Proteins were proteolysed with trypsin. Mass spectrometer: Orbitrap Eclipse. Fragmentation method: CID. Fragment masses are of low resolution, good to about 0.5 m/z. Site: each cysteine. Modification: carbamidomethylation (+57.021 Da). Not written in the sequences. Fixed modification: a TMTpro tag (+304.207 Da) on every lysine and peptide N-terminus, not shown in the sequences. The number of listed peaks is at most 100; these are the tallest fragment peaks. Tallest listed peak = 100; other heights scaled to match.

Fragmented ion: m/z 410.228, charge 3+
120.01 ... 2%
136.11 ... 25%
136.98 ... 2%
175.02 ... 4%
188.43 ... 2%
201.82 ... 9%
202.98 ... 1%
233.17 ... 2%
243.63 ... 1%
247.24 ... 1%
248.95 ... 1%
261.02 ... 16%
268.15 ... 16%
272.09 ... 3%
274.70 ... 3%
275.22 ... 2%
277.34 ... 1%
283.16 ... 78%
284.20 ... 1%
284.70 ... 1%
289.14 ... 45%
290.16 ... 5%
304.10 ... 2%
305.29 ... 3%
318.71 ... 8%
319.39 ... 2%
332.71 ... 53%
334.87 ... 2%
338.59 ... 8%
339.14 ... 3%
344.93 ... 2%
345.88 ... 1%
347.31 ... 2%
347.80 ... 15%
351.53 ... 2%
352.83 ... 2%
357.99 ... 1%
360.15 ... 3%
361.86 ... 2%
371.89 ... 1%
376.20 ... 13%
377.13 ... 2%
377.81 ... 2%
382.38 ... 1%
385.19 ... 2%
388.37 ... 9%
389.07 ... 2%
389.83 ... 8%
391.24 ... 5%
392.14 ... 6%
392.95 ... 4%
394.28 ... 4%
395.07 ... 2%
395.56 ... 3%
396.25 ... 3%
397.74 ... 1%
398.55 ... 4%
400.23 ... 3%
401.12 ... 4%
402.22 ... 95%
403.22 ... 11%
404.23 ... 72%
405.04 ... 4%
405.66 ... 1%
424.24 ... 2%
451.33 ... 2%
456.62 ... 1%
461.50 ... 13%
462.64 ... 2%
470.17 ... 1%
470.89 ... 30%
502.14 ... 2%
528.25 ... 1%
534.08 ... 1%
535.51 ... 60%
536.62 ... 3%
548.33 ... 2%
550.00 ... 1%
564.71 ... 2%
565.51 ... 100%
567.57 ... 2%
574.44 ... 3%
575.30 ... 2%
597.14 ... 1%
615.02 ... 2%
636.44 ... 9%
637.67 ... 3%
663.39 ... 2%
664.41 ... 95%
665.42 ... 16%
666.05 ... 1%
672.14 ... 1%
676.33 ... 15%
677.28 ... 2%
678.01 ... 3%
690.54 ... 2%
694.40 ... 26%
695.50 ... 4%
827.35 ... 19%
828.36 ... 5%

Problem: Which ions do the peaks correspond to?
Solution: y1 at 175.02, y2 at 289.14, y3 at 402.22, y3 2+ at 201.82, y4 at 565.51, y4 2+ at 283.16, y5 at 694.40, y5 2+ at 347.80, b2 at 535.51, b2 2+ at 268.15, b3 at 664.41, b3 2+ at 332.71, b4 at 827.35, b5 2+ at 470.89, y5-H2O at 676.33, y5-H2O 2+ at 338.59, a1 at 376.20, a3 at 636.44, Imm-Y at 136.11, y3 M+1 at 403.22, b2 M+1 at 536.62, b3 M+1 at 665.42, y5-H2O M+1 at 677.28, y5 M+1 at 695.50, b4 M+1 at 828.36

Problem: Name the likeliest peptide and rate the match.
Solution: VMEYINR 0.99

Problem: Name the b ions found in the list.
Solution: b2, b3, b4 and b5.

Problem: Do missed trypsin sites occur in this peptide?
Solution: None.

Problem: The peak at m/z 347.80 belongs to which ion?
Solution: What appears at m/z 347.80 is y5 2+, namely the last 5 residues (EYINR), charge 2+.